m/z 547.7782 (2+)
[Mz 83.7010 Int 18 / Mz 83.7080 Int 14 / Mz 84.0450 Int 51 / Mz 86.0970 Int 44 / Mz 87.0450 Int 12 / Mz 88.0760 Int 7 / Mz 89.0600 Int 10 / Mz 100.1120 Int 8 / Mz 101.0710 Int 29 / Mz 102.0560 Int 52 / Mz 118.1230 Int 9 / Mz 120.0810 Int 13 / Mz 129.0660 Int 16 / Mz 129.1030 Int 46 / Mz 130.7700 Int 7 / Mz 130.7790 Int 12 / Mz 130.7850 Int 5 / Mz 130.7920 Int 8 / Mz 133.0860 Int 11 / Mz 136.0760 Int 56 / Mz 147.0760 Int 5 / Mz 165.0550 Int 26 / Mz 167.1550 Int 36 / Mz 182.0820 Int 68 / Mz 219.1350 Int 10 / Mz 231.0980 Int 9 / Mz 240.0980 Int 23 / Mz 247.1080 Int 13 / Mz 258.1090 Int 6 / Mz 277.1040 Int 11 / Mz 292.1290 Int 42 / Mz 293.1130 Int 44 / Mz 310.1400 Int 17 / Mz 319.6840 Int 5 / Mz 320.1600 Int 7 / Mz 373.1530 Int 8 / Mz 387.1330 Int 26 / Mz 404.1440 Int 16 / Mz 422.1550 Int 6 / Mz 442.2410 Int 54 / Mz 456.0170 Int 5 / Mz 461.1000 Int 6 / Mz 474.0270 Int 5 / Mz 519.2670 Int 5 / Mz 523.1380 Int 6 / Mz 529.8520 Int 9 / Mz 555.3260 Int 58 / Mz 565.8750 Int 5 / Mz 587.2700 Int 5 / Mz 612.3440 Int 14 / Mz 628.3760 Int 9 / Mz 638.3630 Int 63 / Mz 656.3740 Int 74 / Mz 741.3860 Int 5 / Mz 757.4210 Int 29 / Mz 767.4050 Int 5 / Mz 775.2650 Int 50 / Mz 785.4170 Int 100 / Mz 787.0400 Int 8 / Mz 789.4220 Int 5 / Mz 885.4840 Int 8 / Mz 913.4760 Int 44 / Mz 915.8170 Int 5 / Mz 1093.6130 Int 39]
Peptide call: RVADLTEQY (confidence 0.99)
Elemental formula: C47H75N13O17 | Precursor mass error: +1.3 ppm | Matched intensity: 63% | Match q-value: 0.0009 | Source protein: RNA-binding protein 4 (RBM4, Q9BWF3) | Residues: 182-190 | Residues the ladder does not order: R1-D4
Fragment assignments: imm E-H2O 84.0450; imm L/I 86.0970; imm Q 101.0710; imm E 102.0560; imm Y 136.0760; y1 182.0820; internal TE 231.0980; internal EQ-H2O 240.0980; internal EQ 258.1090; y2-H2O 292.1290; y2-NH3 293.1130; y2 310.1400; b6-H2O++ 319.6840; y3-NH3 422.1550; b4 442.2410; b5 555.3260; a6 628.3760; b6-H2O 638.3630; b6 656.3740; a7 757.4210; b7-H2O 767.4050; b7 785.4170; a8 885.4840; b8 913.4760

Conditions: Sample origin: Homo sapiens. About 98 million thawed leukemic blasts were snap-frozen. MHC class I peptides were immunopurified and analysed by label-free LC-MS/MS on a Q Exactive HF, mostly in two technical replicates per sample. Sample conditions: material: leukemic blasts; clinical group: acute myeloid leukemia; extract: MHC class I peptides. Enzyme: none (no digestion step). Instrument used: Q Exactive HF.